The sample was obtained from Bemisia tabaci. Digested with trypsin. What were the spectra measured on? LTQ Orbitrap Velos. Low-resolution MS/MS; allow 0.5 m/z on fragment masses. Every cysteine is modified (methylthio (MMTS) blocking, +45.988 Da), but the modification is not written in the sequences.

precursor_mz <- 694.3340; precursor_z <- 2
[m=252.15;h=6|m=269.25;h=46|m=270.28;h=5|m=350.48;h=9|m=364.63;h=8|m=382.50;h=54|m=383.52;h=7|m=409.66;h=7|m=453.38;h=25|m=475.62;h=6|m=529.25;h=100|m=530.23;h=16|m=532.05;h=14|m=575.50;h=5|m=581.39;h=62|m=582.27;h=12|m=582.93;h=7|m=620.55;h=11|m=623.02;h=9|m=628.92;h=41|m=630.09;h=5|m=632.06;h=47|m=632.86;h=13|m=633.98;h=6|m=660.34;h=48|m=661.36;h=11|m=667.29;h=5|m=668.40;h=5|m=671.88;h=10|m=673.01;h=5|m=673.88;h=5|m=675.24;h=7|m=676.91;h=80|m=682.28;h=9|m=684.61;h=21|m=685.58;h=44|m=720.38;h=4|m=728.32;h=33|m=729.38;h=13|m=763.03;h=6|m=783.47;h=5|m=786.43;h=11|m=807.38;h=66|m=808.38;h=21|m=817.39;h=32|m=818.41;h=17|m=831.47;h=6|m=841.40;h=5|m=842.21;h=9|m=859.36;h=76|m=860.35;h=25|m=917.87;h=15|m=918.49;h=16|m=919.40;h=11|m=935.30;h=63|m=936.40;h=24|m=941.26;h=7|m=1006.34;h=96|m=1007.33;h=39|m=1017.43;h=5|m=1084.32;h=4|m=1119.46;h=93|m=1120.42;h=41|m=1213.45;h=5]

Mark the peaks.
269.25 b2; 453.38 b4; 529.25 y5; 530.23 y5 13C; 581.39 b5; 582.27 b5 13C; 628.92 y11^2; 660.34 y6; 661.36 y6 13C; 685.58 precursor-H2O^2; 728.32 b6; 729.38 b6 13C; 807.38 y7; 808.38 y7 13C; 831.47 a7; 841.40 b7-H2O; 859.36 b7; 860.35 b7 13C; 918.49 y8-NH3; 919.40 y8-NH3 13C; 935.30 y8; 936.40 y8 13C; 1006.34 y9; 1007.33 y9 13C; 1084.32 b10; 1119.46 y10; 1120.42 y10 13C; 1213.45 b11

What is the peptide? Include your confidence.
MHLAQFMPGAER
Confidence: 99%

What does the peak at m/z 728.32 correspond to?
m/z 728.32 is labelled b6, which refers to the first 6 residues (MHLAQF), charge 1+.

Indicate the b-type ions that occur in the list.
b2, b4, b5, b6, b7, b10 and b11.

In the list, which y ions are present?
y5, y6, y7, y8, y9, y10 and y11.

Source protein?
Pseudouridine-5'-phosphatase (BEMITA_LOCUS11758, A0A9P0AJV4), residues 85 to 96.